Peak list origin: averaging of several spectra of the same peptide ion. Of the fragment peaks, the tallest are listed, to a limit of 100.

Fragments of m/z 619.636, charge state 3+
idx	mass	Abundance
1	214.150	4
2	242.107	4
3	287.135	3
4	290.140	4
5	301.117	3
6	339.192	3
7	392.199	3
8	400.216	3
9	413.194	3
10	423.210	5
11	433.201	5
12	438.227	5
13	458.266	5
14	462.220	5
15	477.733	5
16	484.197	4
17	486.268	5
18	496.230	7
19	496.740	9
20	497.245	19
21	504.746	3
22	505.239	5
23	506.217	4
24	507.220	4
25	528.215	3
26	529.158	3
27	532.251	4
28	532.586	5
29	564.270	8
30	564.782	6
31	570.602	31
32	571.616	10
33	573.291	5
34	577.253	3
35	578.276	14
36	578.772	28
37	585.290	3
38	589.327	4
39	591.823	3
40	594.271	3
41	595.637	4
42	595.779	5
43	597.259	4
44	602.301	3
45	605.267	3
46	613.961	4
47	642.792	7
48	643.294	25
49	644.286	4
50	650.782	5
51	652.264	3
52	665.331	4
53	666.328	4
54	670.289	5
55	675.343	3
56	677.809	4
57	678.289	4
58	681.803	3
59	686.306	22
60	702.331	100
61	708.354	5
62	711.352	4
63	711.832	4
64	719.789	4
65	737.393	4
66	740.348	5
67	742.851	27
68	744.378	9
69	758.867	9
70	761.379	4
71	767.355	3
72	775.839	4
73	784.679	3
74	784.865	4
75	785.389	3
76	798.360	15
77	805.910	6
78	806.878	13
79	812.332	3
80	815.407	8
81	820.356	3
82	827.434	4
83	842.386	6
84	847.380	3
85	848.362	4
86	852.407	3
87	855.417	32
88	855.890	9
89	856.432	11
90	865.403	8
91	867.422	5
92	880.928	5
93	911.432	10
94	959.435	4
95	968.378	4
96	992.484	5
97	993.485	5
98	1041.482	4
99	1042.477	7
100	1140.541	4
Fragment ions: 290.140 y2 | 506.217 y4 | 605.267 y5 | 702.331 y6 | 865.403 y7 | 433.201 y7++ | 594.271 y10++ | 642.792 y11++ | 686.306 y12++ | 742.851 y13++ | 806.878 y14++ | 570.602 y15+++ | 486.268 b4 | 573.291 b5 | 855.417 b8 | 992.484 b9 | 496.740 b9++ | 578.276 b10++ | 847.380 y7-H2O | 848.362 y7-NH3 | 677.809 y12-NH3++ | 798.360 y14-NH3++ | 775.839 b14-NH3++ | 458.266 a4 | 827.434 a8 | 613.961 prec-NH3+++ | 242.107 internal SPG | 339.192 internal PQL | 413.194 internal PVTD | 497.245 internal HYPV | 528.215 internal PVTDD | 856.432 b8 iso1 | 993.485 b9 iso1
Sequences that fit:
- FPQLSPGQHYPVTDDR (99%)
Calculated mass: 1855.8853 Da
Explained intensity: 52%
Order taken from the database: G7-Q8, T13-D14, D15-R16

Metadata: The sample material stems from Zea mays. Peptides were fragmented with CID.